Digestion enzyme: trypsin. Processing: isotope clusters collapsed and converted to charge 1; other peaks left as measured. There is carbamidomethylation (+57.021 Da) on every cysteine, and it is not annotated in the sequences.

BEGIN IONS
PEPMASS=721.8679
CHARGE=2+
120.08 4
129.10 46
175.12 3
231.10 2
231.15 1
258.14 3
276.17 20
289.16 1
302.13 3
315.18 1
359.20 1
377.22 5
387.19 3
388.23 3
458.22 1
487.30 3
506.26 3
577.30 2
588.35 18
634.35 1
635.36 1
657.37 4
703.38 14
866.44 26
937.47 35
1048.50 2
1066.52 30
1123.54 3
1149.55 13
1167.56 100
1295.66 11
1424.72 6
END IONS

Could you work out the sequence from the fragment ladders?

A neutral mass of 1441.721 Da follows from the precursor at m/z 721.8679 with charge 2+.

y series from the C-terminal end, starting value H2O + H+ (19.018):
y1 175.12: +156.10 = R
y2 289.16: +114.04 = N
y3 388.23: +99.07 = V
y4 487.30: +99.07 = V
y5 588.35: +101.05 = T
y6 703.38: +115.03 = D
y7 866.44: +163.06 = Y
y8 937.47: +71.03 = A
y9 1066.52: +129.05 = E
y10 1167.56: +101.04 = T
y11 1295.66: +128.10 = K
What remains between the final y ion and the whole peptide (MH+)? 147.07 = F

b fragments, read from the N-terminus, starting with one proton (1.007):
b2 276.17: +275.16 = a gap (could be F + K, in either order)
b3 377.22: +101.05 = T
b4 506.26: +129.04 = E
b5 577.30: +71.04 = A

So the match is FKTEAYDTVVNR, and its mass works out to 1441.720 Da.

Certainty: 99%
Annotation: 120.08: F immonium; 175.12: y1; 231.10: internal TE; 276.17: b2; 289.16: y2; 302.13: internal TEA; 377.22: b3; 388.23: y3; 487.30: y4; 506.26: b4; 577.30: b5; 588.35: y5; 703.38: y6; 866.44: y7; 937.47: y8; 1048.50: y9-H2O; 1066.52: y9; 1149.55: y10-H2O; 1167.56: y10; 1295.66: y11